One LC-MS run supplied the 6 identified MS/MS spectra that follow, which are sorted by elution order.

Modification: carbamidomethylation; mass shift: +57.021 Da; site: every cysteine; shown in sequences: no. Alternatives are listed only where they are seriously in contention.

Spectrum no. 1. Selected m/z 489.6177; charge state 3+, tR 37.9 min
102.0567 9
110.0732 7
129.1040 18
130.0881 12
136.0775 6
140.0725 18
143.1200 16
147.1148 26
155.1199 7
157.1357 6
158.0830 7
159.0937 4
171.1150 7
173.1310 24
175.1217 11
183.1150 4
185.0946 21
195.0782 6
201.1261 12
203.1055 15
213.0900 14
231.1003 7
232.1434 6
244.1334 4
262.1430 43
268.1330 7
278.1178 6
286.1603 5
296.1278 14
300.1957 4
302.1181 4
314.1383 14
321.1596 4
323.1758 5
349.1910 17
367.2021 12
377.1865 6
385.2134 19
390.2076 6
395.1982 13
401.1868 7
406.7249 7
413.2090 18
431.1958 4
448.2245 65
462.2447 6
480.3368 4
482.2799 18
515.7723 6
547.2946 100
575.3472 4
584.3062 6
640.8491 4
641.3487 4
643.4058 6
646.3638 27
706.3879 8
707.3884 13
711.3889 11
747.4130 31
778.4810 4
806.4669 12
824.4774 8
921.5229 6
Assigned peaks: 147.1148 [y1 +K], 575.3472 [y5], 390.2076 [b7^2], 129.1040 [y1-H2O], 130.0881 [y1-NH3], 110.0732 [Imm-H]
Ranking:
#1 KVIHGDEILDTVK: 90%

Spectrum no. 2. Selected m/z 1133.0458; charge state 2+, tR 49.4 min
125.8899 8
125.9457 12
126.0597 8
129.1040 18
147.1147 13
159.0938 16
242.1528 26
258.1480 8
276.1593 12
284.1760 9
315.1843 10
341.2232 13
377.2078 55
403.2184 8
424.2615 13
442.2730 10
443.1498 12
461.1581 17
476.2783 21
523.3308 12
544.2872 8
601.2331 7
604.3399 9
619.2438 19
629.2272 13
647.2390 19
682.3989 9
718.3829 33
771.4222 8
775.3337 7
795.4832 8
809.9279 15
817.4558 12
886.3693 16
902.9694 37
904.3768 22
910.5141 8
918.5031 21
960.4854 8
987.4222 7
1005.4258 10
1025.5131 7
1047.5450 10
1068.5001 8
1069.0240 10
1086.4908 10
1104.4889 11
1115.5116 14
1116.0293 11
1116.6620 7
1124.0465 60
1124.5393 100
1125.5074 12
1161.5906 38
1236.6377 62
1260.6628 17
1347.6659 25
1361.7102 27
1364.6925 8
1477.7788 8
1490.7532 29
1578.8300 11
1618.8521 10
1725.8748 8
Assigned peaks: 147.1147 [y1 +K], 276.1593 [y2 +E], 377.2078 [y3 +T], 476.2783 [y4 +V], 604.3399 [y5 +Q], 718.3829 [y6 +N], 817.4558 [y7 +V], 918.5031 [y8 +T], 1047.5450 [y9 +E], 1161.5906 [y10 +N], 1260.6628 [y11 +V], 1361.7102 [y12 +T], 1490.7532 [y13 +E], 1618.8521 [y14 +K], 809.9279 [y14^2], 902.9694 [y15^2 +W], 960.4854 [y16^2 +D], 461.1581 [b4], 647.2390 [b5 +W], 775.3337 [b6 +K], 904.3768 [b7 +E], 1005.4258 [b8 +T], 129.1040 [y1-H2O], 258.1480 [y2-H2O], 443.1498 [b4-H2O], 629.2272 [b5-H2O], 886.3693 [b7-H2O], 987.4222 [b8-H2O], 1086.4908 [b9-H2O], 619.2438 [a5], 1124.0465 [precursor-H2O^2], 1124.5393 [precursor-NH3^2], 315.1843 [int(WK)], 159.0938 [Imm-W]
Ranking:
#1 ESEDWKETVNETVNQVTEK: 99%
Probable co-eluting peptide: LQVTVM[+15.9949]TIQPNDDIGLEVHK (2+), giving 242.1528 [b2], 284.1760 [y2], 341.2232 [b3], 442.2730 [b4], 682.3989 [y6], 795.4832 [y7], 910.5141 [y8], 1236.6377 [y11], 1364.6925 [y12], 1477.7788 [y13], 1578.8300 [y14], 1725.8748 [y15]

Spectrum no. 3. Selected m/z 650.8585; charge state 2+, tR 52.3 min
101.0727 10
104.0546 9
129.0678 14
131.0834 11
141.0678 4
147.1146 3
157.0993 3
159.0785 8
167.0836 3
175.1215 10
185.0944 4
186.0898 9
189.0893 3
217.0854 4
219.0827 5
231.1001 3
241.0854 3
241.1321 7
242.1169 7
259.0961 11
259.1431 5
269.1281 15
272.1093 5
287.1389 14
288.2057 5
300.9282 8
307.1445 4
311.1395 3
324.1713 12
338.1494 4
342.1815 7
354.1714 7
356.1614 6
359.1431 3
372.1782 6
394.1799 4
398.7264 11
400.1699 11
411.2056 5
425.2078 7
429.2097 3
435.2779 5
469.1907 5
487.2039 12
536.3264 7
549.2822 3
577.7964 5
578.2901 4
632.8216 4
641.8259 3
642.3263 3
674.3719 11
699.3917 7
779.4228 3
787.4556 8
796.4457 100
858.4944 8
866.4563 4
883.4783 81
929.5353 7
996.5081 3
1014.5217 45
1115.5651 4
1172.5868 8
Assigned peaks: 147.1146 [y1 +K], 674.3719 [y6], 787.4556 [y7 +I], 858.4944 [y8 +A], 929.5353 [y9 +A], 259.0961 [b2 +EE], 372.1782 [b3 +L], 241.0854 [b2-H2O], 354.1714 [b3-H2O], 425.2078 [b4-H2O], 231.1001 [a2]
Ranking:
#1 EELAAIGNWAVK: 90%
Probable co-eluting peptide: GAGTMSPYTFLR (2+), giving 129.0678 [b2], 175.1215 [y1], 186.0898 [b3], 287.1389 [b4], 288.2057 [y2], 435.2779 [y3], 536.3264 [y4], 699.3917 [y5], 796.4457 [y6], 883.4783 [y7], 1014.5217 [y8], 1115.5651 [y9], 1172.5868 [y10]

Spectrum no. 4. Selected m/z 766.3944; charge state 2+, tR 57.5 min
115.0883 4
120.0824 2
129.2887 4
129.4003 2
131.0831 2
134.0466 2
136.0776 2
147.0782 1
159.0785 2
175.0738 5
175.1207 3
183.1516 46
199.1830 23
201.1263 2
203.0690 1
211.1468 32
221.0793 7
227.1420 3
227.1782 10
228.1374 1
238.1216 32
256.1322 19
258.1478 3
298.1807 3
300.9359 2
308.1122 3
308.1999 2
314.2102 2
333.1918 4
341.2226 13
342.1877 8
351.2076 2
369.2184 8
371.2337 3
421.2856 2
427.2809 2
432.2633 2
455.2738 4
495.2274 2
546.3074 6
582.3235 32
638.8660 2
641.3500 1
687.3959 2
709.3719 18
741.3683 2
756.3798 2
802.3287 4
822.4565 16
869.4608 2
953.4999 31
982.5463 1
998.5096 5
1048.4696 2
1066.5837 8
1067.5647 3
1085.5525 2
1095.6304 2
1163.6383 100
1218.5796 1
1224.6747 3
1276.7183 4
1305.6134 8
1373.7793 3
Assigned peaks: 134.0466 [y1 +D], 221.0793 [y2 +S], 308.1122 [y3 +S], 802.3287 [y7], 1048.4696 [y9 +FV], 1218.5796 [y11 +GL], 1305.6134 [y12 +S], 227.1782 [b2 +LL], 314.2102 [b3 +S], 371.2337 [b4 +G], 982.5463 [b9], 1095.6304 [b10 +L], 1224.6747 [b11 +E], 203.0690 [y2-H2O], 199.1830 [a2], 120.0824 [Imm-F]
Ranking:
#1 LLSGLFVHDLESSD: 90%
Probable co-eluting peptide: ASPLPIMIYNVSAR (2+), giving 159.0785 [b2], 175.1207 [y1], 256.1322 [b3], 333.1918 [y3], 369.2184 [b4], 432.2633 [y4], 546.3074 [y5], 709.3719 [y6], 822.4565 [y7], 953.4999 [y8], 1066.5837 [y9], 1163.6383 [y10], 1276.7183 [y11], 1373.7793 [y12]

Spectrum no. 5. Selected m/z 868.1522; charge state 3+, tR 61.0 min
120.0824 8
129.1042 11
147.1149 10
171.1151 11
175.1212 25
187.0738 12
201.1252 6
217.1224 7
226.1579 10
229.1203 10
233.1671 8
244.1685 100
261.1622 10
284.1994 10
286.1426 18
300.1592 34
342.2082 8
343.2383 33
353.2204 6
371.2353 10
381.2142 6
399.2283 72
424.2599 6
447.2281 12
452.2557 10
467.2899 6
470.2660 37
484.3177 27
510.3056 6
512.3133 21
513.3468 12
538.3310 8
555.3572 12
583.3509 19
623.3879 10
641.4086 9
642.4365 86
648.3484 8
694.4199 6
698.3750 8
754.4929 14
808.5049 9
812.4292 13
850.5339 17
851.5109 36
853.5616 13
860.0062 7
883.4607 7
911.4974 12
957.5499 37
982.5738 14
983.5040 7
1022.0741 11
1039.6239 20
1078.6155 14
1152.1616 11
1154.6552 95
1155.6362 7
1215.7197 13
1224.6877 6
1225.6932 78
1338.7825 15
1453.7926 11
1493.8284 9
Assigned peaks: 147.1149 [y1 +K], 1215.7197 [y11], 957.5499 [y18^2], 1022.0741 [y19^2 +E], 1078.6155 [y20^2 +L], 187.0738 [b2 +DA], 300.1592 [b3 +I], 447.2281 [b4 +F], 129.1042 [y1-H2O], 201.1252 [y2-NH3], 120.0824 [Imm-F]
Ranking:
#1 DAIFLEPIDGTSKPYINIIVANAK: 90%
Probable co-eluting peptide: LGLDLANGEVLQAVVPK (2+), giving 171.1151 [b2], 244.1685 [y2], 284.1994 [b3], 343.2383 [y3], 399.2283 [b4], 512.3133 [b5], 513.3468 [y5], 583.3509 [b6], 641.4086 [y6], 754.4929 [y7], 853.5616 [y8], 883.4607 [b9], 1039.6239 [y10]

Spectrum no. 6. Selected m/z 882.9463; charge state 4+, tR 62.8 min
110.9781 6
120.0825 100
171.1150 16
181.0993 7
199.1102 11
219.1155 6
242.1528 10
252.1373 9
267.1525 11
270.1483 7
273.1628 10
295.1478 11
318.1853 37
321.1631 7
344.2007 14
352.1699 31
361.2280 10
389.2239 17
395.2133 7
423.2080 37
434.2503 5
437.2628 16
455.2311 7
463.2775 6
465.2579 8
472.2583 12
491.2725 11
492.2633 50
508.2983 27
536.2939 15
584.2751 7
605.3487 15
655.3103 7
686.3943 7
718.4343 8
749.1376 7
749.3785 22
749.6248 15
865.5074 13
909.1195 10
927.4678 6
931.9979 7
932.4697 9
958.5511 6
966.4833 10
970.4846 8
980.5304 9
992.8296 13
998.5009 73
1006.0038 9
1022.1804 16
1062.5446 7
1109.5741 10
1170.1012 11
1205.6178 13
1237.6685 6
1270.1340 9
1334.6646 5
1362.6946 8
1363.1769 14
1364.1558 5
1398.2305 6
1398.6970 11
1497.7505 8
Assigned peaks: 395.2133 [y3 +GYR], 492.2633 [y4 +P], 605.3487 [y5 +L], 718.4343 [y6 +L], 865.5074 [y7 +F], 980.5304 [y8 +D], 1109.5741 [y9 +E], 1237.6685 [y10 +K], 1497.7505 [y12 +ME], 749.3785 [y12^2], 970.4846 [y16^2], 1006.0038 [y17^2 +A], 1062.5446 [y18^2 +L], 1170.1012 [y20^2 +SQ], 1205.6178 [y21^2 +A], 1270.1340 [y22^2 +E], 932.4697 [y25^3 +AGQ], 998.5009 [y27^3 +PT], 1022.1804 [y28^3 +A], 171.1150 [b2 +LG], 318.1853 [b3 +F], 465.2579 [b4 +F], 536.2939 [b5 +A], 321.1631 [y2-NH3], 437.2628 [a4], 508.2983 [a5], 181.0993 [int(PT-H2O)], 199.1102 [int(PT)], 219.1155 [int(FA)], 242.1528 [int(QL)], 252.1373 [int(APT-H2O)], 267.1525 [int(FF-CO)], 270.1483 [int(APT)], 295.1478 [int(FF)], 352.1699 [int(GFF)], 423.2080 [int(GFFA)], 455.2311 [int(PTAGQ)], 584.2751 [int(PTAGQE)], 120.0825 [Imm-F]
Ranking:
#1 LGFFAPTAGQEASQLASHFAMEKEDFLLPGYR: 99%

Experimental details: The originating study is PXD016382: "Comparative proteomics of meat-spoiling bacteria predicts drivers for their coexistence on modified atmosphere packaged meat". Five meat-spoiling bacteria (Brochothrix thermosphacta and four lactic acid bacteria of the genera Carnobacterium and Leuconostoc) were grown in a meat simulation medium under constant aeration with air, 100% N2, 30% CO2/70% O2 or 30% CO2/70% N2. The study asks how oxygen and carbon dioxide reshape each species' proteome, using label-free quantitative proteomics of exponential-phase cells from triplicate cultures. Conditions of this sample: material: bacterial cells; medium: meat simulation medium; time: exponential growth phase. The digest was prepared with trypsin. The spectra come from Q Exactive HF-X, and fragmentation was by HCD.